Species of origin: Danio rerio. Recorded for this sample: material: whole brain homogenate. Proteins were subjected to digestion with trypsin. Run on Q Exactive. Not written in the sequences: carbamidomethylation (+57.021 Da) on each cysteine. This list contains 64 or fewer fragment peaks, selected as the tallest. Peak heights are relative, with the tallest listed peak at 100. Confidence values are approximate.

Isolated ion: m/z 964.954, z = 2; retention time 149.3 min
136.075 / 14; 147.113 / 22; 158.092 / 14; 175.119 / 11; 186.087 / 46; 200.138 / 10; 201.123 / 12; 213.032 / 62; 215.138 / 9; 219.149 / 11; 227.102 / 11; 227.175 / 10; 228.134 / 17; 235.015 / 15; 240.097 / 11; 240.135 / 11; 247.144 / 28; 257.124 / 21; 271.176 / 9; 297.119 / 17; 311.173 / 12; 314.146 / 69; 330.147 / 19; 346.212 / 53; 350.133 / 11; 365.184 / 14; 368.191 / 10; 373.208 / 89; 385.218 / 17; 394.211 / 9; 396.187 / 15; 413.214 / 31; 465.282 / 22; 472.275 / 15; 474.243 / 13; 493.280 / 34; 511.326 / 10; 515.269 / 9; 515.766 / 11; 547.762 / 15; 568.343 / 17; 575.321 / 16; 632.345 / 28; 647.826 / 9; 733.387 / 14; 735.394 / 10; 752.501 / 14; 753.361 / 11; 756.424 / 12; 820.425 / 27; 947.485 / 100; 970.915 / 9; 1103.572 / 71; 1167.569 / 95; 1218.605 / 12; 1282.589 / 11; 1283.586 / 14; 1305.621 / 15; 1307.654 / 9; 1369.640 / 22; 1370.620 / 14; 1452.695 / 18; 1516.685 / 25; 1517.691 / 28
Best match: NAAGVFSDPSYSTGPIM[+15.9949]AK
Certainty: 0.99
Competing matches: none in contention
Molecular formula: C84H129N21O29S | Calculated mass: 1927.8986 Da | Matched intensity: 53% | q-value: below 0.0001 | Organism: Danio rerio | Residues whose order the peaks leave open: N1-A2, P9-Y11, P15-I16, M17-A18
Peak identities: 136.075 (imm(Y)), 147.113 (y1), 158.092 (a2), 186.087 (b2), 200.138 (y2-H2O), 201.123 (y2-NH3), 228.134 (internal AGV), 240.097 (b3-NH3), 257.124 (b3), 297.119 (b4-NH3), 314.146 (b4), 350.133 (internal FSD), 365.184 (y3), 385.218 (a5), 396.187 (b5-NH3), 413.214 (b5), 511.326 (y5-CH4SO), 568.343 (y6-CH4SO), 575.321 (y5), 632.345 (y6), 733.387 (y7), 756.424 (y8-CH4SO), 820.425 (y8), 1103.572 (y11-CH4SO), 1167.569 (y11), 1218.605 (y12-CH4SO), 1282.589 (y12), 1283.586 (y12 13C), 1369.640 (y13), 1452.695 (y14-CH4SO), 1516.685 (y14), 1517.691 (y14 13C)